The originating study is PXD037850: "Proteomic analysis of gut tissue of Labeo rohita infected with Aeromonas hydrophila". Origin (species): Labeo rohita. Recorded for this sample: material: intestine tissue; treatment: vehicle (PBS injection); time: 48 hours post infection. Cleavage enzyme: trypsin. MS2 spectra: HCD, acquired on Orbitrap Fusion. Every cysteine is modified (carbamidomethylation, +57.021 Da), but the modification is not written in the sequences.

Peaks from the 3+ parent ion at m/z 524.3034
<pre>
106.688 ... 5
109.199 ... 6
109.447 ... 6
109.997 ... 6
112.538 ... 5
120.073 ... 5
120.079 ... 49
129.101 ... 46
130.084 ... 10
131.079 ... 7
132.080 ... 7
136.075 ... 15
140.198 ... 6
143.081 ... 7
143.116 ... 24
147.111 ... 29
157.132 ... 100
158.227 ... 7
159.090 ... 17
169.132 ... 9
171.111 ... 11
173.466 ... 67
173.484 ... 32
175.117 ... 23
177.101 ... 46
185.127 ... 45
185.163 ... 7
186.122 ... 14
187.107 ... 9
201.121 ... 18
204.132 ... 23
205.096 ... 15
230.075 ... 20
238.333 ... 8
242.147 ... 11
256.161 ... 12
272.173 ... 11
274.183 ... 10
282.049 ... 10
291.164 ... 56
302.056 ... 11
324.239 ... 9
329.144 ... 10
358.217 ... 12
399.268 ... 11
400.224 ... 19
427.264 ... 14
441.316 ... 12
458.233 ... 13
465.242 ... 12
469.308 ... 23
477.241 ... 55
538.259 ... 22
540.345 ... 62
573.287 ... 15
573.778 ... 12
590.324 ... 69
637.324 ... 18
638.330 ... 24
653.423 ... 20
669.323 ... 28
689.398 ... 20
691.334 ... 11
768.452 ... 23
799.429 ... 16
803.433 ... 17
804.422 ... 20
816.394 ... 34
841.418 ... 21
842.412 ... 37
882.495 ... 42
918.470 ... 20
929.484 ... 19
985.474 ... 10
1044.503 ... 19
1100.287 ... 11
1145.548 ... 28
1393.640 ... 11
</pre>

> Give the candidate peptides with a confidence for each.
KGGIIAIDNVLWSGK (high, 99%)

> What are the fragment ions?
147.111 [y1] | 204.132 [y2] | 291.164 [y3] | 477.241 [y4] | 590.324 [y5] | 689.398 [y6] | 803.433 [y7] | 186.122 [b2] | 469.308 [b5] | 540.345 [b6] | 653.423 [b7] | 768.452 [b8] | 882.495 [b9] | 129.101 [y1-H2O] | 130.084 [y1-NH3] | 187.107 [y2-NH3] | 441.316 [a5] | 329.144 [int DNV] | 159.090 [imm(W)]

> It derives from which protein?
Catechol O-methyltransferase domain-containing protein 1 (H4Q32_016261, A0ABQ8M7R9), residues 165 to 179.